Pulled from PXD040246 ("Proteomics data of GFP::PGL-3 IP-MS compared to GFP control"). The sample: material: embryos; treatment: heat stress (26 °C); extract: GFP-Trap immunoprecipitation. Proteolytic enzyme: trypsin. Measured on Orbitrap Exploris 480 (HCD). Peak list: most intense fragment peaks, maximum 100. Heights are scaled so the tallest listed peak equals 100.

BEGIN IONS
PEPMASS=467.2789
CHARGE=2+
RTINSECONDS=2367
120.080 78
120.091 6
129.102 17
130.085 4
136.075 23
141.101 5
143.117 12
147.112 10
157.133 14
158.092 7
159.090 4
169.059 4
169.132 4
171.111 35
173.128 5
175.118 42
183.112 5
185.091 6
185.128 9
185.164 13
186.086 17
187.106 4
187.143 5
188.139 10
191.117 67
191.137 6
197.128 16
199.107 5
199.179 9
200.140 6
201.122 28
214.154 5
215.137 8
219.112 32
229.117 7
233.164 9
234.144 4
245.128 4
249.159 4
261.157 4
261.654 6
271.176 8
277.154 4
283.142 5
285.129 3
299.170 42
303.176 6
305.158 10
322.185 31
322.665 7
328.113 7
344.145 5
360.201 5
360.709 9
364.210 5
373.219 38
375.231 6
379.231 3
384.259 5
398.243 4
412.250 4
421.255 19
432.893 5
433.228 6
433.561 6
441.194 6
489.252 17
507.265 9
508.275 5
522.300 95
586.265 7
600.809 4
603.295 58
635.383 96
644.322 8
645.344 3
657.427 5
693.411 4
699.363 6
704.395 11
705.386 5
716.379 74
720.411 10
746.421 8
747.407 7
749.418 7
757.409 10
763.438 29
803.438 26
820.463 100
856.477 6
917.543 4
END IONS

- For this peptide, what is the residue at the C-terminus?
  The residue is arginine (R).

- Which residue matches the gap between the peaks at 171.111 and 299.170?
  They sit 128.059 apart, and that matches glutamine (Q) (residue mass 128.059).

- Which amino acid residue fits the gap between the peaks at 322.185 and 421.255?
  That is a gap of 99.070, so it matches valine (V) (residue mass 99.068).

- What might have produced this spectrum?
  LGQLTVFR 99%

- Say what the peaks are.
  120.080 is Imm-F | 143.117 is a2 | 158.092 is y1-NH3 | 171.111 is b2 | 173.128 is TV-CO internal | 175.118 is y1 | 183.112 is TV-H2O internal | 186.086 is GQ internal | 187.143 is LT-CO internal | 197.128 is LT-H2O internal | 201.122 is TV internal | 215.137 is LT internal | 261.654 is y4^2 | 271.176 is a3 | 299.170 is b3 | 305.158 is y2-NH3 | 322.185 is y2 | 373.219 is y6-H2O^2 | 384.259 is a4 | 412.250 is b4 | 421.255 is y3 | 522.300 is y4 | 635.383 is y5 | 746.421 is y6-NH3 | 763.438 is y6 | 803.438 is y7-NH3 | 820.463 is y7